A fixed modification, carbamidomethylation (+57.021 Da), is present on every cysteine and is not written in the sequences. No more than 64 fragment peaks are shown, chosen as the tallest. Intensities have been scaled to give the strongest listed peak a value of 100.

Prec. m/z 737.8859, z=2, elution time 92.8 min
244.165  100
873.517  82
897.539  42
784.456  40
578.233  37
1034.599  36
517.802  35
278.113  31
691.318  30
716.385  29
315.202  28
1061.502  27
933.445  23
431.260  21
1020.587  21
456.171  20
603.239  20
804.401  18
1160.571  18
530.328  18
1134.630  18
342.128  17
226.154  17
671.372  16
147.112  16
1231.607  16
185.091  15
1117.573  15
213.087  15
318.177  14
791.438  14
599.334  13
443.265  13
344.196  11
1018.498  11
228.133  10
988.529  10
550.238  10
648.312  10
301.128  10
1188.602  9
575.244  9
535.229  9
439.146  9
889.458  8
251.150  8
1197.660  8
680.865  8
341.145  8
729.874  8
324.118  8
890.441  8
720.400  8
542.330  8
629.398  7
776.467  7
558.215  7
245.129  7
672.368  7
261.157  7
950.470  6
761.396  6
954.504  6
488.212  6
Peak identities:
- y1, 147.112
- y2-H2O, 226.154
- int(QV), 228.133
- y2, 244.165
- int(HL), 251.150
- b2, 278.113
- int(YH), 301.128
- y3, 315.202
- y9 2+, 517.802
- y5, 542.330
- a4, 550.238
- b4, 578.233
- y10 2+, 599.334
- y6, 671.372
- y11 2+, 680.865
- b5, 691.318
- y7, 784.456
- b6, 804.401
- y8, 897.539
- b7, 933.445
- y9, 1034.599
- b8, 1061.502
- b9, 1160.571
- y10, 1197.660
- b10, 1231.607
Top hit: [Carbamyl]-AYYHLLEQVAPK, very high
PTMs: carbamylation on the N-terminus
Precursor mass error: -3.0 ppm
Protein's organism: Homo sapiens
Residues whose order the peaks leave open: none

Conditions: Taxonomy: Homo sapiens. Conditions of this sample: strain: NB4; material: cells; medium: RPMI-1640; method: label-free nanoLC-MS/MS, Q Exactive, Top10 HCD. enzyme=trypsin. The method of fragmentation was HCD.